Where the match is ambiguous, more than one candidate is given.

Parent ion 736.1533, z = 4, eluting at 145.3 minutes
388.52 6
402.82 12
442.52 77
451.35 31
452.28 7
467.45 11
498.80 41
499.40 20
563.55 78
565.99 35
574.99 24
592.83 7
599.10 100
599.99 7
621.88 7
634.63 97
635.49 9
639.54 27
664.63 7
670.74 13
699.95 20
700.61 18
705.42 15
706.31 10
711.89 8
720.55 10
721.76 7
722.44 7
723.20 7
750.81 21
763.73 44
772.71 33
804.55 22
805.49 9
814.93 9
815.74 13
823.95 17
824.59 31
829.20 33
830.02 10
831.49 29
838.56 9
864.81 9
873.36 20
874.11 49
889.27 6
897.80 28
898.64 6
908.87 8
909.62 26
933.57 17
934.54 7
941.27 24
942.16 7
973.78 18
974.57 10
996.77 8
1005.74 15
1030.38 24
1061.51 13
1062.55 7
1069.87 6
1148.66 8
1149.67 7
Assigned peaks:
ion	m/z
y1 +K[+304.2071]	451.35
y2²⁺ +K[+304.2071]	442.52
y3 +I	996.77
y3²⁺	498.80
y6²⁺ +AAE	634.63
y7²⁺ +M	699.95
y9²⁺ +M[+15.9949]T	823.95
y10²⁺ +F	897.80
y11²⁺ +S	941.27
y13²⁺ +EQ	1069.87
b4	705.42
b5 +V	804.55
b6 +E	933.57
b7 +Q	1061.51
b8 +S	1148.66
b11²⁺ +FM[+15.9949]T	772.71
b13²⁺ +MA	873.36
b14²⁺ +A	908.87
b15²⁺ +E	973.78
b16²⁺ +I	1030.38
b9-H2O²⁺	639.54
b12-H2O²⁺	829.20
y4²⁺ or a3	563.55
y5²⁺ or y10³⁺	599.10
y1 iso1	452.28
b5 iso1	805.49
b6 iso1	934.54
b7 iso1	1062.55
b8 iso1	1149.67
ID: [+304.2071]-NATNVEQSFM[+15.9949]TMAAEIK[+304.2071]K[+304.2071] (prob. 99%)
Modifications: a TMTpro tag on the N-terminus, oxidation on M10, a TMTpro tag on K17 and a TMTpro tag on K18
Monoisotopic mass: 2940.5871 Da
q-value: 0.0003
Protein match: Ras-related protein Rab-1A (RAB1A, P62820)
Position in protein: 157-174
Order taken from the database: N1-N4, M10-T11

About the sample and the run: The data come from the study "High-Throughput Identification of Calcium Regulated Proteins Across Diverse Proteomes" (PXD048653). The sample was obtained from Homo sapiens. Proteome integral solubility alteration (PISA) thermal stability assays were used to find proteins whose thermostability changes with calcium, across human cell lysate, yeast lysate and mouse mitochondria. In these runs, HEK293T lysates treated with EGTA, calcium, magnesium or calcium plus magnesium were heated over a 42-62 °C gradient, and the soluble fractions were TMTpro-multiplexed and fractionated. Recorded for this sample: strain: HEK293T; material: cell lysate, soluble fraction after heating; treatment: thermal gradient 42-62 °C (PISA); fraction: 2. Enzyme used for proteolysis: trypsin. The spectra come from Orbitrap Eclipse, and fragmentation was by CID. Fragment masses are of low resolution, good to about 0.5 m/z.